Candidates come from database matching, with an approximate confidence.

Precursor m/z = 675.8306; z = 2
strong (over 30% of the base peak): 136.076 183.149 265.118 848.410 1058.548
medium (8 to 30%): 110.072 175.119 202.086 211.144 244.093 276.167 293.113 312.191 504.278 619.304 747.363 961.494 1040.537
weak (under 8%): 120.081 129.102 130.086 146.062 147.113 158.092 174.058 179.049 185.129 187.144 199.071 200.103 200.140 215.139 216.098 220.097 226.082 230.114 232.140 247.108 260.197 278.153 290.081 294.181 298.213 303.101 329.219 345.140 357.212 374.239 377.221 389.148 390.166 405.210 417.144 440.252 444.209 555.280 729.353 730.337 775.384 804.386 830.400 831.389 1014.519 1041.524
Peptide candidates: {"YEPITQDVETR": 0.99}
Modified residues: none | Molecular formula: C58H91N15O22 | Calculated monoisotopic mass: 1349.6463 Da | Intensity explained: 85% | Backbone bonds with an ion: 9 of 10 | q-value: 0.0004 | Protein match: Muscle-specific protein 300 kDa isoform X1 (LOC118265080, A0A9R0F4L3) | Position in protein: 9172-9182 | Measured neutral mass: 1349.647 Da | Residues whose order the peaks leave open: Y1-E2
Peak assignments: imm Y (136.076); y(1)-NH3 (158.092); y(1) (175.119); PI-CO internal (183.149); IT-CO internal (187.144); PI internal (211.144); IT internal (215.139); QD-CO internal (216.098); TQ internal (230.114); QD internal (244.093); a(2) (265.118); y(2) (276.167); b(2) (293.113); PIT-H2O internal (294.181); PIT internal (312.191); TQD internal (345.140); b(3) (390.166); y(3) (405.210); PITQ internal (440.252); TQDV internal (444.209); y(4) (504.278); PITQD internal (555.280); y(5) (619.304); y(6)-H2O (729.353); y(6)-NH3 (730.337); y(6) (747.363); y(7)-H2O (830.400); y(7)-NH3 (831.389); y(7) (848.410); y(8) (961.494); y(9)-H2O (1040.537); y(9)-NH3 (1041.524); y(9) (1058.548)

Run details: Organisms in this study: Spodoptera frugiperda and Trichoplusia ni. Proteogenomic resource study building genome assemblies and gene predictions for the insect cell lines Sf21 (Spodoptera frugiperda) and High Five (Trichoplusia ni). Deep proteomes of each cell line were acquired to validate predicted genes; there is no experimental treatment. Experimental condition: strain: Sf21; material: cells; extract: tryptic peptides, high pH reversed-phase prefractionated; method: MaxQuant Andromeda peak list, HCD FTMS. Proteolytic enzyme: trypsin. Fragment m/z values are singly charged equivalents where a charge could be assigned, and as recorded otherwise.